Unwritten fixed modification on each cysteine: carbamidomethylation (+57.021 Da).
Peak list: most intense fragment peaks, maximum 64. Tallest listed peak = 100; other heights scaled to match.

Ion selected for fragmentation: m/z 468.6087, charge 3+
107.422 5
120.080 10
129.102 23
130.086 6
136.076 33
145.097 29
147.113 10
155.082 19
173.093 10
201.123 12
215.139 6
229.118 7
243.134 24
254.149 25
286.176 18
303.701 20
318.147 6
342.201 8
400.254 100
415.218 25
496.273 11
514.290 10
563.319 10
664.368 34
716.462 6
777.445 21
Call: TALEVLLTYPGVK 0.99
PTMs: none; Chemical formula: C66H110N14O19; Error: -2.1 ppm; Intensity explained: 92%; Cleavages seen: 9 of 12; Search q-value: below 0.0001; Taxon: Streptococcus mutans; Order taken from the database: T1-A2, P10-V12
Assignments:
147.113	y1
400.254	y4
563.319	y5
664.368	y6
777.445	y7
173.093	b2
286.176	b3
415.218	b4
514.290	b5
129.102	y1-H2O
130.086	y1-NH3
155.082	b2-H2O
496.273	b5-H2O
145.097	a2
201.123	internal-EV-CO
215.139	internal-LT
229.118	internal-EV
243.134	internal-LE
254.149	internal-PGV
318.147	internal-YPG
342.201	internal-LEV
136.076	Imm-Y

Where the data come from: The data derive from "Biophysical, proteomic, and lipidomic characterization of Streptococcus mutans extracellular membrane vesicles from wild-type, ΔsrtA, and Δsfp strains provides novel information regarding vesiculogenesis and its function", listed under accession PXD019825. Sampled organism(s): Streptococcus mutans serotype C. Recorded for this sample: material: cytoplasmic membrane; medium: Terleckyj defined medium; genotype: srtA deletion. The proteins had been digested by trypsin. Mass spectrometer used: Q Exactive HF.